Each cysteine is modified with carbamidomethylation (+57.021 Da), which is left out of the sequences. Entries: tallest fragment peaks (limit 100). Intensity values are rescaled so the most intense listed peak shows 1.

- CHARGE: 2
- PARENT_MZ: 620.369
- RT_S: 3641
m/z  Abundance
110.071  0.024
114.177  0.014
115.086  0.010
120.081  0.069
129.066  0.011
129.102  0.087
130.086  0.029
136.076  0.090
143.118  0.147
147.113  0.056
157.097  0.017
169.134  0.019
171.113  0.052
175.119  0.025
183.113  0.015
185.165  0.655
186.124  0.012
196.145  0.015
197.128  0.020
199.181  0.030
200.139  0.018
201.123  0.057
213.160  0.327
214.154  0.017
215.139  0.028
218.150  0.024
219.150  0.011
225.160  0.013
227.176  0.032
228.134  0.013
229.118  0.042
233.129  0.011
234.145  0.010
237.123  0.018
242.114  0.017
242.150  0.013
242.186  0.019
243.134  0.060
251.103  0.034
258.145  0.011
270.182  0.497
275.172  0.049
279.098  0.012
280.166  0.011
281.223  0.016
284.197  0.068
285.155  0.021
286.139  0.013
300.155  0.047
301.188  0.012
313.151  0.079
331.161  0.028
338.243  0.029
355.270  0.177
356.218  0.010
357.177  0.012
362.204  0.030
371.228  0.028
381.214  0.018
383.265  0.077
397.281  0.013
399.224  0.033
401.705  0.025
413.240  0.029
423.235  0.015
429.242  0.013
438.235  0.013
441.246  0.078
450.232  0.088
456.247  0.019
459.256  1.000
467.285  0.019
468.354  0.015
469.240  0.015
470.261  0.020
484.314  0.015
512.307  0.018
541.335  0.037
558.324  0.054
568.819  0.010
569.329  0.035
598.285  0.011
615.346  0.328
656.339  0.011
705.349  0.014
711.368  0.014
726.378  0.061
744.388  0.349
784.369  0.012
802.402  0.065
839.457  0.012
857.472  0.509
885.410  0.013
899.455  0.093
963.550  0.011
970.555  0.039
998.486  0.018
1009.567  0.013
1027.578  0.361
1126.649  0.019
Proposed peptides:
1) LVGILEGVPSGAK	99%
Mods: none
Theoretical neutral mass: 1238.7234 Da
Matched intensity: 82%
Backbone bonds with an ion: 12 of 12
Precursor neutral mass: 1238.723 Da
Order not shown by the fragments: none
Interpreted peaks:
mz,ion
129.066,GA internal
129.102,y1-18
130.086,y1-17
143.118,GI-28 internal
147.113,y1
157.097,VG internal
169.134,VP-28 internal
171.113,GI internal
185.165,a2
197.128,VP internal
199.181,IL-28 internal
200.139,y2-18
201.123,y2-17
213.160,b2
215.139,LE-28 internal
218.150,y2
227.176,IL internal
242.114,PSG internal
242.186,a3
243.134,LE internal
258.145,y3-17
270.182,b3
275.172,y3
284.197,GIL internal
286.139,EGV internal
300.155,LEG internal
313.151,PSGA internal
355.270,a4
356.218,ILE internal
362.204,y4
383.265,b4
399.224,LEGV internal
413.240,GILE internal
429.242,y9^2+
441.246,y5-18
459.256,y5
558.324,y6
615.346,y7
726.378,y8-18
744.388,y8
839.457,y9-18
857.472,y9
970.555,y10
1009.567,y11-18
1027.578,y11
1126.649,y12

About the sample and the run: enzyme=trypsin. Data were collected with HCD fragmentation on Orbitrap Exploris 480.